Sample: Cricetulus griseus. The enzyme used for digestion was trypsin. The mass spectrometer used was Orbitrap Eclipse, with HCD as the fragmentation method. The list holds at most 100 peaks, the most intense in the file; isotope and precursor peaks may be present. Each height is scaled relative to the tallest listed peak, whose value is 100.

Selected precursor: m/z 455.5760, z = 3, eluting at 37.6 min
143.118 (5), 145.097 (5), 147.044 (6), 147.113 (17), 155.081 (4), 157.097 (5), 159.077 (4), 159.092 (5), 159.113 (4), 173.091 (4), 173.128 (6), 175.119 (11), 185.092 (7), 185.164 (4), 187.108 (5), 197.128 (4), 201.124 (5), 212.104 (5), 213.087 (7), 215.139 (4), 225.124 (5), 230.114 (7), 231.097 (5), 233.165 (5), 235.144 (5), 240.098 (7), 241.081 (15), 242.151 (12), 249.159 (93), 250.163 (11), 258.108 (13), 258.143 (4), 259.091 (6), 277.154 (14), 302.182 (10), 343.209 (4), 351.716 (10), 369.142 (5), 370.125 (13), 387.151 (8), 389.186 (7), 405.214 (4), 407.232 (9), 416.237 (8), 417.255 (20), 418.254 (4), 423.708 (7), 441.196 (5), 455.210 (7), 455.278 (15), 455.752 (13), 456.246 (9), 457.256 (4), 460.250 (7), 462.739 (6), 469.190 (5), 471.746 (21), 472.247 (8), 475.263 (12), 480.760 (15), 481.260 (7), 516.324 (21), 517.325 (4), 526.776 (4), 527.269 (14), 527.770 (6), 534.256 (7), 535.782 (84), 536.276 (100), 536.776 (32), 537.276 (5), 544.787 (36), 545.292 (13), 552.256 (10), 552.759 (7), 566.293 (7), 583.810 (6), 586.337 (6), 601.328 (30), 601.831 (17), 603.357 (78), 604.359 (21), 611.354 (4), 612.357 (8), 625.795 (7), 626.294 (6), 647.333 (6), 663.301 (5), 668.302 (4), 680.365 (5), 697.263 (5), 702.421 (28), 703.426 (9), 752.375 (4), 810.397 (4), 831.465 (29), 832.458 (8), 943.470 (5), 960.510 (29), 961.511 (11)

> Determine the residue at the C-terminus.
The residue is lysine (K).

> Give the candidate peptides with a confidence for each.
YLQEEVSVNRK
Probability correct: 0.99
Close rivals: -

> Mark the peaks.
536.276 is y9-17^2, 249.159 is a2, 535.782 is y9-18^2, 603.357 is y5, 544.787 is y9^2, 536.776 is y9-17^2 M+1, 601.328 is y10^2, 831.465 is y7, 960.510 is y8, 702.421 is y6, 516.324 is y4, 604.359 is y5 M+1, 417.255 is y3, 147.113 is y1, 601.831 is y10^2 M+1, 480.760 is y8^2, 241.081 is internal-EE-18, 277.154 is b2, 545.292 is y9^2 M+1, 258.108 is internal-QE, 242.151 is internal-LQ, 961.511 is y8 M+1, 250.163 is a2 M+1, 351.716 is y6^2, 302.182 is y5^2, 703.426 is y6 M+1, 407.232 is y7-18^2, 416.237 is y7^2, 387.151 is internal-QEE, 230.114 is internal-QE-28, 481.260 is y8^2 M+1, 240.098 is internal-QE-18, 534.256 is b4, 586.337 is y5-17, 259.091 is internal-EE, 369.142 is internal-QEE-18, 187.108 is internal-VS, 231.097 is internal-EE-28, 663.301 is b5, 537.276 is y9-17^2 M+2, 405.214 is b3, 517.325 is y4 M+1, 159.113 is internal-VS-28

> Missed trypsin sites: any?
1, namely after R10.

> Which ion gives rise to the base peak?
The peak at m/z 536.276 comes from y9-17^2, that is, the last 9 residues (QEEVSVNRK), charge 2+ after loss of ammonia.

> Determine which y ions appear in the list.
y1, y3, y4, y5, y6, y7, y8, y9 and y10.

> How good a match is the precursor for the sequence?
Compared with the calculated m/z (455.5771), the error amounts to -2.5 ppm.